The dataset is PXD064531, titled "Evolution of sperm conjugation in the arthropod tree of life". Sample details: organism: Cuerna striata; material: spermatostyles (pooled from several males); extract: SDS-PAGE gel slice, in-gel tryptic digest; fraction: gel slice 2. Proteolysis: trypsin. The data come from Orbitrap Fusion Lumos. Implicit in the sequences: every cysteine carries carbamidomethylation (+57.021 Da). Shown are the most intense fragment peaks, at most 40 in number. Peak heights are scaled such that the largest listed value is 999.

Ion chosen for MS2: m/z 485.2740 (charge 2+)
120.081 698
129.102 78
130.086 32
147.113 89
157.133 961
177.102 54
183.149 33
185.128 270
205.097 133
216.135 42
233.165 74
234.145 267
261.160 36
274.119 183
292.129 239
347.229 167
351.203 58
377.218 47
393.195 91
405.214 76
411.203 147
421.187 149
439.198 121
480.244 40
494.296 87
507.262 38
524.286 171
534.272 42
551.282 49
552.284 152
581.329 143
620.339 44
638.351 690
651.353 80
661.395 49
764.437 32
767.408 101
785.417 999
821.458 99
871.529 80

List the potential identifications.
1. ALFGSFISK - confident, 99%

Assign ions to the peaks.
147.11 = y1+ +K, 234.15 = y2+ +S, 347.23 = y3+ +I, 494.30 = y4+ +F, 581.33 = y5+ +S, 638.35 = y6+ +G, 785.42 = y7+ +F, 185.13 = b2+ +AL, 129.10 = y1-H2O+, 130.09 = y1-NH3+, 216.14 = y2-H2O+, 620.34 = y6-H2O+, 767.41 = y7-H2O+, 157.13 = a2+, 177.10 = internal FG-CO, 205.10 = internal FG, 233.17 = internal LF-CO, 261.16 = internal LF, 274.12 = internal FGS-H2O, 292.13 = internal FGS, 405.21 = internal LFGS, 439.20 = internal FGSF, 120.08 = immonium F

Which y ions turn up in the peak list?
y1, y2, y3, y4, y5, y6 and y7.

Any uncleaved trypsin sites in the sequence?
Zero.

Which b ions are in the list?
b2.

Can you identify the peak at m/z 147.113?
At m/z 147.113 the ion is y1+, which denotes the last residue (K), charge 1+.